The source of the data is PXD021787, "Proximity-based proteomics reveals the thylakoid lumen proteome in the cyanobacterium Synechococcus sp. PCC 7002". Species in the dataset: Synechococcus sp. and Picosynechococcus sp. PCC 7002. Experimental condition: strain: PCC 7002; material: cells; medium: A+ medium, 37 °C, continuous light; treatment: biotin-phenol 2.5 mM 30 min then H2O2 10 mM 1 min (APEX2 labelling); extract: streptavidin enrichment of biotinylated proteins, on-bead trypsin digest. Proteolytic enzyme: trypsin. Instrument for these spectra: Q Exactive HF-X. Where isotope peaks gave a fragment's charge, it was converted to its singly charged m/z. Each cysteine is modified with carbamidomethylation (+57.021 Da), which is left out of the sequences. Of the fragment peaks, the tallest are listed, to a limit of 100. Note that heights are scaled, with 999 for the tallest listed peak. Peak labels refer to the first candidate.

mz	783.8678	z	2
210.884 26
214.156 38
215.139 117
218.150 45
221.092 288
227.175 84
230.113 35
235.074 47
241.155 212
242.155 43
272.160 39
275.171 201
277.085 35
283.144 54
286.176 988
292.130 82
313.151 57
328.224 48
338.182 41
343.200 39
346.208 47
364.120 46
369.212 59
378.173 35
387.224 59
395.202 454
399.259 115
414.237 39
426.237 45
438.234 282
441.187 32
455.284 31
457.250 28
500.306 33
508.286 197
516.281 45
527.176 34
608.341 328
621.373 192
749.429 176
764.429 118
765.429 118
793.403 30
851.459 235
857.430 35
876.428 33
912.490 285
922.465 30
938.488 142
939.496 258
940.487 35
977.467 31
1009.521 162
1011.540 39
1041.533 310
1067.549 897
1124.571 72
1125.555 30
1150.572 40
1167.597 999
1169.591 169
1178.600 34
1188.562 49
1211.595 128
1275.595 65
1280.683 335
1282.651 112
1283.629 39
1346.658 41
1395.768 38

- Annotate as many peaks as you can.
  338.182 -> y2+ +YR | 395.202 -> y3+ +G | 508.286 -> y4+ +I | 621.373 -> y5+ +L | 749.429 -> y6+ +Q | 912.490 -> y7+ +Y | 1041.533 -> y8+ +E | 1188.562 -> y9+ +M[+15.9949] | 1275.595 -> y10+ +S | 221.092 -> b2+ +GY | 292.130 -> b3+ +A | 378.173 -> y3-NH3+ | 1124.571 -> y9-CH4SO+ | 1211.595 -> y10-CH4SO+ | 364.120 -> SM[+15.9949]E internal | 527.176 -> SM[+15.9949]EY internal

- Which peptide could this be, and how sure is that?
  {"GYASM[+15.9949]EYQLIGYR": "99%"}

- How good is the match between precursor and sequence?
  Calculated m/z 783.8665 implies an error of +1.7 ppm.

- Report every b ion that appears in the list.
  b2 and b3.